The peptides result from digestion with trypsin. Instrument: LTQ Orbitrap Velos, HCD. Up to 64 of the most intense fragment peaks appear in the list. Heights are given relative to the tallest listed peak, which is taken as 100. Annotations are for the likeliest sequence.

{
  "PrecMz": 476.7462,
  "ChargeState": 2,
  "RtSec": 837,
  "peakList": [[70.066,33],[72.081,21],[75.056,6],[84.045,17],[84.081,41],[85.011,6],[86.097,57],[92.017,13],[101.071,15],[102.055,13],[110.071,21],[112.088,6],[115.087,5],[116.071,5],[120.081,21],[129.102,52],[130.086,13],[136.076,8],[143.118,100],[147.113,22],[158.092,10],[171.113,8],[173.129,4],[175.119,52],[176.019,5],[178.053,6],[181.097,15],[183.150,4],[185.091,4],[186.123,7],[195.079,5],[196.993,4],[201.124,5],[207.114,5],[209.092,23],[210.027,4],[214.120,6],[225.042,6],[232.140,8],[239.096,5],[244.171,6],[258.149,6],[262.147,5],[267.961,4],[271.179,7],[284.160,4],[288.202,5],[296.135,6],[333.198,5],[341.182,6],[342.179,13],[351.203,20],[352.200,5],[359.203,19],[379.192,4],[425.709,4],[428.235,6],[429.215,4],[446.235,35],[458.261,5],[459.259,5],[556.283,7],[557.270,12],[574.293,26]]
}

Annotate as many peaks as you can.
  86.097 immonium L/I
  175.119 y1
  446.235 y4
  70.066 immonium P
  574.293 y5
  209.092 b2
  359.203 y3
  84.045 a1
  181.097 a2
  101.071 immonium Q
  342.179 y3-NH3
  557.270 y5-NH3
  158.092 y1-NH3
  556.283 y5-H2O
  112.088 immonium R-NH3

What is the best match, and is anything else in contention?
(pyro)-QPGIQSPSR, firm, 99%

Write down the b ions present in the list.
b2.